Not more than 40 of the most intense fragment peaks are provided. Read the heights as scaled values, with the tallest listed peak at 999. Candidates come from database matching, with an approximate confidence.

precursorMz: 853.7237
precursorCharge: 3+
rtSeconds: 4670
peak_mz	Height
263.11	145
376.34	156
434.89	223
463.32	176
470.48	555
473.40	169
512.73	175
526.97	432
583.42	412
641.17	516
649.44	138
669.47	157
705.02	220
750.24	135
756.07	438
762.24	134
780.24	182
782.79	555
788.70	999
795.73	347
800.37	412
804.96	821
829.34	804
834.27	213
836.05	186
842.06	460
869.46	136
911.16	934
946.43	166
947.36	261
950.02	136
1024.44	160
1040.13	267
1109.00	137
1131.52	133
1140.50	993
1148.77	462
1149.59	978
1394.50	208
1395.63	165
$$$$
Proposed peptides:
#1 (tmt)-HEDEQALLDQNSQT(ph)PPPSPF, 0.95
Modifications: a TMT 6/10/11-plex tag on the N-terminus and phosphorylation on T14; Molecular formula: C105[13C]4H165N27[15N]O41P; Theoretical neutral mass: 2558.1529 Da; Mass error: -1.4 ppm; Explained intensity: 33%; Protein: E3 ubiquitin-protein ligase MYCBP2 (MYCBP2, O75592); Species: Homo sapiens; Measured neutral mass: 2558.149 Da; Specificity: one end was not made by the enzyme
Peak labels:
263.11 y(2)
434.89 b(5)^2
470.48 b(6)^2
526.97 b(7)^2
583.42 a(3) or b(8)^2
641.17 y(6) or b(9)^2
705.02 b(10)^2
762.24 b(11)^2
869.46 b(13)^2
911.16 b(14)-H3PO4^2
1024.44 a(7)
1148.77 b(19)-H3PO4^2 or b(18)^2
1394.50 y(12)
1395.63 y(12) 13C

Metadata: The sample material stems from Homo sapiens. The sample: strain: HEK293T; material: cells; extract: phosphopeptide enrichment (Fe-NTA); fraction: 3. Proteolysis was carried out with trypsin. The spectra come from Orbitrap Fusion Lumos, and fragmentation was by CID. Fragments were measured at unit resolution, so match them within 0.5 m/z.